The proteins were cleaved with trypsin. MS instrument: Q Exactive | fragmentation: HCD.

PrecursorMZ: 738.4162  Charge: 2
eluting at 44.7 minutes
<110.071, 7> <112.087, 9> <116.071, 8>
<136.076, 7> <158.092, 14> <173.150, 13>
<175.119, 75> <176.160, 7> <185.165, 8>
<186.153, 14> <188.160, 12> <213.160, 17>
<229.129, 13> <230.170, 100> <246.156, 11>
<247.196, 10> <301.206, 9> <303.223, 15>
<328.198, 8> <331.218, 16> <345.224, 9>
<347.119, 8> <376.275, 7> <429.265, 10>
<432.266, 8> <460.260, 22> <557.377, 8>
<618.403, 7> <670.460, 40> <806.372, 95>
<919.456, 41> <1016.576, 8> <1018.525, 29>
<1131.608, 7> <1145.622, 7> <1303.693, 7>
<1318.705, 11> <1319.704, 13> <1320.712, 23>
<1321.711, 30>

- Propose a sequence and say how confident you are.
  * [TMT6plex]-TESGSDIVIVAR	0.99

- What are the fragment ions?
  175.119 [y1] | 246.156 [y2] | 345.224 [y3] | 557.377 [y5] | 670.460 [y6] | 1016.576 [y10] | 1145.622 [y11] | 331.218 [b1] | 460.260 [b2] | 806.372 [b6] | 919.456 [b7] | 1018.525 [b8] | 1131.608 [b9] | 158.092 [y1-NH3] | 229.129 [y2-NH3] | 328.198 [y3-NH3] | 303.223 [a1] | 432.266 [a2] | 185.165 [internal IV-CO] | 213.160 [internal IV] | 347.119 [internal SGSD] | 112.087 [Imm-R-NH3] | 230.170 [whole tag]

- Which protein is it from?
  Isocitrate lyase (KIW84_036285, A0A9D4Y472, Pisum sativum), residues 155 to 166.

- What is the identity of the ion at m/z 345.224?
  Ion y3 is the peak at m/z 345.224: the last 3 residues (VAR), charge 1+.